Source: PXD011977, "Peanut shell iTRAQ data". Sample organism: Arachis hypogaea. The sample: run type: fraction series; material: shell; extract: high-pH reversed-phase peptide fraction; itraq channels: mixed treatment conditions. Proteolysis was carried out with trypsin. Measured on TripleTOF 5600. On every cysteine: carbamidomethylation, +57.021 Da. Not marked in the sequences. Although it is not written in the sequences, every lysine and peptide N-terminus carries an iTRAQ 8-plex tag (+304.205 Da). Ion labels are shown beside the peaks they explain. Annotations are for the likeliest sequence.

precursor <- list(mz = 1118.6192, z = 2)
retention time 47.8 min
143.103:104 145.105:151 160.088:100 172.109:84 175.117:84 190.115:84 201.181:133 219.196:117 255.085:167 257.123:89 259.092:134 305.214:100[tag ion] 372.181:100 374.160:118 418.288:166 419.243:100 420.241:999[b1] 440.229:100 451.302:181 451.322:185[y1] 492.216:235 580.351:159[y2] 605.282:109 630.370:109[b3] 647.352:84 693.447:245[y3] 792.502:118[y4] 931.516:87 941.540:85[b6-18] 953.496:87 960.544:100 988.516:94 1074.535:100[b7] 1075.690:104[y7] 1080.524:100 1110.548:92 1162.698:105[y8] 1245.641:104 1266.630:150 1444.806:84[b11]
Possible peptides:
  DPLESIDSGLLVIEK: 0.99
Share of listed intensity explained: 42%
Cleavages seen: 8 of 14
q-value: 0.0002
Source protein: Mg-protoporphyrin IX chelatase (Ahy_A03g011472, A0A445DQT9)